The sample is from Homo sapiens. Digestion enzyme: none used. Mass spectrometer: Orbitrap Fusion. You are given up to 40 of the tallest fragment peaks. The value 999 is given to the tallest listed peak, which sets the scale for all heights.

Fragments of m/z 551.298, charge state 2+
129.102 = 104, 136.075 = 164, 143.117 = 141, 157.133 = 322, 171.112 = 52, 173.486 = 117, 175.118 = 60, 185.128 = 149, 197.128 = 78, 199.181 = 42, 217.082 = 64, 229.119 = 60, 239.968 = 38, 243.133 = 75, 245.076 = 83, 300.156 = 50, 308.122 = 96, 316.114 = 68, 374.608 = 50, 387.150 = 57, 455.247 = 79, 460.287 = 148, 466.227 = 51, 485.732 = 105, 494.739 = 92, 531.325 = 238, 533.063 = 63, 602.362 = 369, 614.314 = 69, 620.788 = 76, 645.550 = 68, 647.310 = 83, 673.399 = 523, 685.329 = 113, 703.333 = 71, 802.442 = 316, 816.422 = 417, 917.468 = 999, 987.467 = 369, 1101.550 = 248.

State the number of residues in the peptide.
The peptide is 11 residues long.

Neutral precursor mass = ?
Taking the proton mass 1.00728 off the m/z and then multiplying by 2 gives 1100.581 Da.

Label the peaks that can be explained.
917.468: y9
673.399: y7
602.362: y6
157.133: a2
802.442: y8
531.325: y5
185.128: b2
460.287: y4
245.076: int(DE)
316.114: int(DEA)
217.082: int(DE-CO)
229.119: int(LD)
175.118: y1
387.150: int(DEAA)
300.156: b3

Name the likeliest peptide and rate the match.
1. ALDEAAAALTR: near certain, 99%

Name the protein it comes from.
Ankyrin repeat and KH domain-containing protein 1 (ANKHD1, Q8IWZ3), residues 182 to 192 (shared; other genes: 1).

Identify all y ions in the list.
y1, y4, y5, y6, y7, y8 and y9.

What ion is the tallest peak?
m/z 917.468 = y9; the last 9 residues (DEAAAALTR), charge 1+.